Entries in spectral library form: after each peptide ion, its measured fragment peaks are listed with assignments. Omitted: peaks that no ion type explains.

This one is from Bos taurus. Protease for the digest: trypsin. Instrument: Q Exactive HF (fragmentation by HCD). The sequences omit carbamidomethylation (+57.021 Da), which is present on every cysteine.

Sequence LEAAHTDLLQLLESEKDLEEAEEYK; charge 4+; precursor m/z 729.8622
110.07 43 Imm-H
129.10 29 y1-18
136.08 24 Imm-Y
147.11 30 y1
215.14 41 a2
242.15 17 int. LQ
243.13 32 b2
310.18 39 y2
546.79 18 b10^2
639.30 24 y5
738.34 39 b7
768.34 30 y6
790.85 25 y13-18^2
799.85 42 y13^2
833.42 15 b8-18
851.43 100 b8
856.40 52 y14^2
897.38 25 y7
912.94 32 y15^2
964.51 50 b9
968.46 40 y16-17^2
1010.47 18 y8
1092.57 45 b10
1125.49 37 y9
1253.60 19 y10
1469.67 15 y12
Assignment confidence: 99%

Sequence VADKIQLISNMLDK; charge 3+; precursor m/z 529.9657
129.10 67 y1-18
130.09 15 y1-17
143.12 41 a2
147.11 46 y1
171.11 37 b2
244.13 31 y2-18
262.14 38 y2
333.12 22 int. SNM
360.16 15 int. MLD
375.22 18 y3
428.25 28 int. ADKI
506.27 21 y4
620.31 23 y5
655.38 27 b6
707.34 100 y6
744.91 18 y13^2
768.46 25 b7
820.42 45 y7
933.50 37 y8
1044.54 27 y9-17
1061.57 37 y9
1174.65 15 y10
1175.66 20 y10 M+1
Assignment confidence: 99%

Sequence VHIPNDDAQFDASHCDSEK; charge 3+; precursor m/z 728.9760
110.07 15 Imm-H
120.08 10 Imm-F
129.10 11 y1-18
147.11 16 y1
209.14 10 a2
237.13 100 b2
327.13 8 int. PND
350.22 45 b3
396.19 9 b7^2
442.16 11 int. PNDD
862.34 11 y7
909.36 7 y16-18^2
909.84 9 y16-17^2
918.36 28 y16^2
933.37 14 y8
1048.40 15 y9
1195.47 17 y10
Assignment confidence: 99%